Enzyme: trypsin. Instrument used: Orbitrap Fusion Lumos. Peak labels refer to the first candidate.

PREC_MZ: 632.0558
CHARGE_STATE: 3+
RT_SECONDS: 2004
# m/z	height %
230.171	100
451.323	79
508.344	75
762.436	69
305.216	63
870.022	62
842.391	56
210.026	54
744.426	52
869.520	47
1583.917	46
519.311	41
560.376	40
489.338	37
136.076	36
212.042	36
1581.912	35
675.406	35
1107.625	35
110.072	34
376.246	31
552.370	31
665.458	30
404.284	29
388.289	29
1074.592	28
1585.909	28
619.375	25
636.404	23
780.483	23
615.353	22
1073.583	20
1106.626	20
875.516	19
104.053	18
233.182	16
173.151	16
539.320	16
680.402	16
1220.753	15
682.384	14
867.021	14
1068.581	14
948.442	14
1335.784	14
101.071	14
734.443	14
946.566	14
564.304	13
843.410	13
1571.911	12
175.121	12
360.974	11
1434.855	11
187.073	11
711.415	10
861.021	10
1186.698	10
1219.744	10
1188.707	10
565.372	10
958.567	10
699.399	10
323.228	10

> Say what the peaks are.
{"y1 +K(tmtpro)": 451.323, "y2 +T": 552.370, "y3 +I": 665.458, "y4 +D": 780.483, "b1 +(tmtpro)-V": 404.284, "b2 +D": 519.311, "b3 +Y": 682.384, "b5++ +K(tmtpro)D": 615.353, "Imm-Y": 136.076, "whole tag": 305.216}

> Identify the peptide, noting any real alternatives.
(tmtpro)-VDYK(tmtpro)DITK(tmtpro)
Confidence in the match: firm
Also possible: n/a

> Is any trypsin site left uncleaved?
1 (after K4).

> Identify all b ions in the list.
b1, b2, b3 and b5.

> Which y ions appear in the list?
y1, y2, y3 and y4.